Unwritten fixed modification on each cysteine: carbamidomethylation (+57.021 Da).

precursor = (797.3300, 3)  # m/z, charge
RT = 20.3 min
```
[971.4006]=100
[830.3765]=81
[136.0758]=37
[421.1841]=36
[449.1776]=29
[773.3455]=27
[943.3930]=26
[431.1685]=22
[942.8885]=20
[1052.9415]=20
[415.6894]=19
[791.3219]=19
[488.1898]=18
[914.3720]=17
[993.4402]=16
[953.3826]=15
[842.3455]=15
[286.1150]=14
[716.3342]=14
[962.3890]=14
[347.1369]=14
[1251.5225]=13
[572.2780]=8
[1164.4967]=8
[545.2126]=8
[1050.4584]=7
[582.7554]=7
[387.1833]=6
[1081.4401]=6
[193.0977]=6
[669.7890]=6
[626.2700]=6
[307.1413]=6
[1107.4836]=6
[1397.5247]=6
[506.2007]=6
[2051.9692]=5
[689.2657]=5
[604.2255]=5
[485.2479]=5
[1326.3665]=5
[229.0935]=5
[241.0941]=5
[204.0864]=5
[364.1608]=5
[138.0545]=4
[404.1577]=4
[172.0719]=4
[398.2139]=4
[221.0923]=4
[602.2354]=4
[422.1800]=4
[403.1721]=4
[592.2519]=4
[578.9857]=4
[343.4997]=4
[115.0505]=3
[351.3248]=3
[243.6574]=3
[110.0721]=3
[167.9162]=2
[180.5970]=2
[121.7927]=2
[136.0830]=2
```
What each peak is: {"y4": 398.2139, "y5": 485.2479, "y6": 572.2780, "y8": 716.3342, "y9": 773.3455, "y9^2+": 387.1833, "y10": 830.3765, "y10^2+": 415.6894, "y11": 993.4402, "y12": 1050.4584, "y13": 1107.4836, "y14": 1164.4967, "y14^2+": 582.7554, "y15": 1251.5225, "y15^2+": 626.2700, "y16^2+": 669.7890, "y21^2+": 842.3455, "y23^2+": 914.3720, "y24^2+": 942.8885, "y25^2+": 971.4006, "y26^2+": 1052.9415, "y27^2+": 1081.4401, "b2": 115.0505, "b3": 172.0719, "b4": 229.0935, "b5": 286.1150, "b6": 449.1776, "b7": 506.2007, "b20": 1397.5247, "y25-18^2+": 962.3890, "b6-18": 431.1685, "b7-18": 488.1898, "b8-18": 545.2126, "b9-18": 602.2354, "b10-18": 689.2657, "a6": 421.1841, "p-18^3+": 791.3219, "internal GY-28": 193.0977, "internal GY": 221.0923, "immonium H": 110.0721, "immonium Y": 136.0758, "y24^2+ 13C": 943.3930}
Putative IDs:
  GGGGGYGGGSSGGGSSSGGGYGGGSSSGGHK 0.99
Elemental formula: C92H136N34O42
Monoisotopic mass: 2388.9551 Da
Bond coverage: 20 of 30
Protein match: Keratin, type I cytoskeletal 10 (KRT10, P13645)
Position in protein: 537-567
Taxon: Homo sapiens
Order taken from the database: G9-S10, S11-S15, G24-S25, G28-K31

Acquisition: Organism(s): Homo sapiens. Precursor fragmentation: HCD.